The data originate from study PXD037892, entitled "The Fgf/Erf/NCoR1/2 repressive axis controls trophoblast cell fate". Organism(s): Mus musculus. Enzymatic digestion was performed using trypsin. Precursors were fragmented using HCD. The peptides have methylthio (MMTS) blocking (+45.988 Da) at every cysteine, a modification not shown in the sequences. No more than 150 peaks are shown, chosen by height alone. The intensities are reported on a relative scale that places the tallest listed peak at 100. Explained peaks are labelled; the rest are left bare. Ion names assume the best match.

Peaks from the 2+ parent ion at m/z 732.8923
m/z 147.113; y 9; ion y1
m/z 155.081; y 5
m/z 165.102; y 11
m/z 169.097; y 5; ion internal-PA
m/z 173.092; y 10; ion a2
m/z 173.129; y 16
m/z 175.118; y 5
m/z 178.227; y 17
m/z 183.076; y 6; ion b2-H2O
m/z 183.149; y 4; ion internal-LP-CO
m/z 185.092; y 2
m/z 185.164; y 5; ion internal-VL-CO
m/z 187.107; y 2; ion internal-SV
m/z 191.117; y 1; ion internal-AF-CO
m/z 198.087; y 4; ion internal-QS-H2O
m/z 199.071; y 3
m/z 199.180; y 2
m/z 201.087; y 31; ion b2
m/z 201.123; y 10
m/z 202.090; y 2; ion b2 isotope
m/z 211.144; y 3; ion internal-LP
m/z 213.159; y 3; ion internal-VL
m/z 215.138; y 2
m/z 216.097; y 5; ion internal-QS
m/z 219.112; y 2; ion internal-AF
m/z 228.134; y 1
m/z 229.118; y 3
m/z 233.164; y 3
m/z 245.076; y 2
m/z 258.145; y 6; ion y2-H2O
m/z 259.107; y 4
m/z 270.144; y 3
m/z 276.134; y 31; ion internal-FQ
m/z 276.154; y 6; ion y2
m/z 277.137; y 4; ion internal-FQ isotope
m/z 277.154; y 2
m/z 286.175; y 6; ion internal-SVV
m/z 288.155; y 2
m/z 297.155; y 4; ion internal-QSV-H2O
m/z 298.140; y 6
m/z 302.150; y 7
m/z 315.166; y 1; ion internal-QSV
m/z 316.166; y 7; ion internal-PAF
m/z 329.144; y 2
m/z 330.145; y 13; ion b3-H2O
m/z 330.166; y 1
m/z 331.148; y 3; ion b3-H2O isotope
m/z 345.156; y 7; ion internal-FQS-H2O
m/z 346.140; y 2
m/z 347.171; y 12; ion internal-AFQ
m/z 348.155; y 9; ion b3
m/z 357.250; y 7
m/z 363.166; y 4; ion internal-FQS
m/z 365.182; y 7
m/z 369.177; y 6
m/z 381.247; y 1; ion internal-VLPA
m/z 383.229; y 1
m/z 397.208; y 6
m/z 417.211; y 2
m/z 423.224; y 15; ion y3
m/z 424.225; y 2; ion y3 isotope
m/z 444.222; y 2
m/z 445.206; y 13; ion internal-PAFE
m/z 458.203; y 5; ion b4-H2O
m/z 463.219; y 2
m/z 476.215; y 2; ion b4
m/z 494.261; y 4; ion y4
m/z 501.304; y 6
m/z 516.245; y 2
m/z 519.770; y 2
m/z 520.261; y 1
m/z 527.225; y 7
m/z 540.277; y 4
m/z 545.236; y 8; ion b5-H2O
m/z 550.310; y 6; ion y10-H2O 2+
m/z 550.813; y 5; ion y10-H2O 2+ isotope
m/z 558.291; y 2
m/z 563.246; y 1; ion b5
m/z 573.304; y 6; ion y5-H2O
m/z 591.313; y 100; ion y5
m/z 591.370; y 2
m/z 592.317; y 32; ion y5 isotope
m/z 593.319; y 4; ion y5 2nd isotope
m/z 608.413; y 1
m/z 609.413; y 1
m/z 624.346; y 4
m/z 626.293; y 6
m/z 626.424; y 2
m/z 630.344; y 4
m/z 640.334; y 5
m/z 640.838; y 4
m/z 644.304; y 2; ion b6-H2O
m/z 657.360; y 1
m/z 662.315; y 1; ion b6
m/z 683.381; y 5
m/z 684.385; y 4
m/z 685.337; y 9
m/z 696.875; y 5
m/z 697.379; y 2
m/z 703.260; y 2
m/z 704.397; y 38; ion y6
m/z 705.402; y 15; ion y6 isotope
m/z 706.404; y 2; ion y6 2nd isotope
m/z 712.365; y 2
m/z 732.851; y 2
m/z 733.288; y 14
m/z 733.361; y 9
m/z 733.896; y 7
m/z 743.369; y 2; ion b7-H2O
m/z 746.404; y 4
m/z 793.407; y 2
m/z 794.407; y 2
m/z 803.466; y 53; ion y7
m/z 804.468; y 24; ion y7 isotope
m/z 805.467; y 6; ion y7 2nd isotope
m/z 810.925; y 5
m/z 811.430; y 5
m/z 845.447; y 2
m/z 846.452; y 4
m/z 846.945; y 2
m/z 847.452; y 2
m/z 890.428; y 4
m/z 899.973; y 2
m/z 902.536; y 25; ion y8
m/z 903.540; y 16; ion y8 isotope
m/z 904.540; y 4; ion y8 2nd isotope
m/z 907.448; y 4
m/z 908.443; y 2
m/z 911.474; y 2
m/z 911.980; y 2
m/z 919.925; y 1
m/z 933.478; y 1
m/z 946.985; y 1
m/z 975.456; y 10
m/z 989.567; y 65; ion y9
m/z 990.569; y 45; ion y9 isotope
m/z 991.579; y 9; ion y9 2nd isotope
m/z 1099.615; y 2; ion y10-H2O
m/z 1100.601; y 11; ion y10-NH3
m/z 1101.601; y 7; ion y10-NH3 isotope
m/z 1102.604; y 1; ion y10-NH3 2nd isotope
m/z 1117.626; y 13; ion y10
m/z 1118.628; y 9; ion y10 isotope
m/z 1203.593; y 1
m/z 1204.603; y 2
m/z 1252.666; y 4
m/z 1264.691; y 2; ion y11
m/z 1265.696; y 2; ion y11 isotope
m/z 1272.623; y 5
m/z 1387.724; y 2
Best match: EAFQSVVLPAFEK, 99%
Modified residues: none
Formula: C69H105N15O20
Theoretical neutral mass: 1463.7660 Da
Precursor error: +2.7 ppm
Intensity explained: 70%
Bond coverage: 11 of 12
From protein: Enhancer of mRNA-decapping protein 4 (Edc4, Q3UJB9)
Precursor neutral mass: 1463.770 Da